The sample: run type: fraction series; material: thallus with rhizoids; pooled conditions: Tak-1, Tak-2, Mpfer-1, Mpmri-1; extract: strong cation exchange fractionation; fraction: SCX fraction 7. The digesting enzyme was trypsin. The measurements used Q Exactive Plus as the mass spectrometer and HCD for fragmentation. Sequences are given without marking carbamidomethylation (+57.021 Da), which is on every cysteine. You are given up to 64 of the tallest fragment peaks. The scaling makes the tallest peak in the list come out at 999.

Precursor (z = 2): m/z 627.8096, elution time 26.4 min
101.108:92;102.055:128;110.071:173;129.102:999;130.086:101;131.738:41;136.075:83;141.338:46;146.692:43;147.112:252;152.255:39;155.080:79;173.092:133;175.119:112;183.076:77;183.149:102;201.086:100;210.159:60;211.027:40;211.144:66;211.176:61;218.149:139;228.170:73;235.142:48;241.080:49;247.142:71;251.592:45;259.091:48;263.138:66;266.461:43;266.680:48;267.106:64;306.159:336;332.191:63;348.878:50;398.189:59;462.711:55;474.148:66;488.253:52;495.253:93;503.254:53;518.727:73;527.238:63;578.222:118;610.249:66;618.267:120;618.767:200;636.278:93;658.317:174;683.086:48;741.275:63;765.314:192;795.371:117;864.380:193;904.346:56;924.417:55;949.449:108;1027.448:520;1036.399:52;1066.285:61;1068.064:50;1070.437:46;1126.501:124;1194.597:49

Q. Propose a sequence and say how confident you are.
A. KVYVEQSDMR, probability 99%

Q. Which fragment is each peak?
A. 101.108 is a(1); 102.055 is immonium E; 136.075 is immonium Y; 175.119 is y(1); 210.159 is b(2)-H2O; 211.144 is b(2)-NH3; 228.170 is b(2); 306.159 is y(2); 618.267 is y(5)-H2O; 636.278 is y(5); 765.314 is y(6); 864.380 is y(7); 949.449 is b(8); 1027.448 is y(8); 1126.501 is y(9)

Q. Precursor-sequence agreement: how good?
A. Since the calculated m/z is 627.8110, the error works out to -2.2 ppm.

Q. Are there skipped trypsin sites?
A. The missed-cleavage count is 1, with no cut after K1.

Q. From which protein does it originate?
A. Mg-protoporphyrin IX chelatase (AXG93_93s1460, A0A176WSA2), residues 550 to 559.

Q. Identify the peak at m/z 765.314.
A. The ion observed at m/z 765.314 is y(6). It represents the last 6 residues (EQSDMR), charge 1+.